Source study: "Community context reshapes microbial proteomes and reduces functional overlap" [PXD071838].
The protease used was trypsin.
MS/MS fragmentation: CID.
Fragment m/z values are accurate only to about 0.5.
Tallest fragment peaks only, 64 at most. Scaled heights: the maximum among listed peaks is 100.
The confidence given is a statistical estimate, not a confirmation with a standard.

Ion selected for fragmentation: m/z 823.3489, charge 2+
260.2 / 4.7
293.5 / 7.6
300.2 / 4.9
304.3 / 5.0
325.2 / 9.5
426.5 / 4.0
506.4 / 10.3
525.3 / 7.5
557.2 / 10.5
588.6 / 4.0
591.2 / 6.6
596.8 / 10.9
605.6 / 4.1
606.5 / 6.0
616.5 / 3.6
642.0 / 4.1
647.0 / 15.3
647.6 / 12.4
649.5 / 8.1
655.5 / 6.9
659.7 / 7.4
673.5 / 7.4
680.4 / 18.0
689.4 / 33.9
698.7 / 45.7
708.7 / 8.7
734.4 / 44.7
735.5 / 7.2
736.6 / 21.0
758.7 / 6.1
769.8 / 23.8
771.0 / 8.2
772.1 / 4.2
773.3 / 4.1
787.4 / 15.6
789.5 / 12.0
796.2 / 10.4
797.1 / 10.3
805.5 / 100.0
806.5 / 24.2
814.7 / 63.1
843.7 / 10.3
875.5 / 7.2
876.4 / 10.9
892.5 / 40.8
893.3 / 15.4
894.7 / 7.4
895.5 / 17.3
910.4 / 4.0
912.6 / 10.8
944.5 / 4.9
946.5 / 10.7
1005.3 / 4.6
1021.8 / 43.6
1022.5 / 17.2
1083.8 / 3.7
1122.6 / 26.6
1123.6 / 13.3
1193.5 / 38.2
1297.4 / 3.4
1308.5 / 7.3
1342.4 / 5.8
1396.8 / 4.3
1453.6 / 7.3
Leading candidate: SYSN[+0.9840]ATESASTQNER
Conf.: good
Not ruled out: n/a
Monoisotopic mass: 1644.6863 Da
Mass error: -1.9 ppm
Explained intensity: 63%
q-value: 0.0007
Taxon: Butyrivibrio fibrisolvens
Precursor neutral mass: 1644.683 Da
Order not shown by the fragments: S1-Y2, T11-N13, E14-R15
Labelled peaks: 304.3 y2, 506.4 b5-H2O, 647.6 y5, 689.4 y13-H2O^2, 698.7 y13^2, 734.4 y6, 735.5 y6 iso1, 787.4 y7-H2O, 805.5 y7, 806.5 y7 iso1, 814.7 parent-H2O^2, 875.5 y8-NH3, 892.5 y8, 893.3 y8 iso1, 895.5 b9-NH3, 912.6 b9, 1021.8 y9, 1122.6 y10, 1123.6 y10 iso1, 1193.5 y11, 1308.5 y12, 1453.6 b14-H2O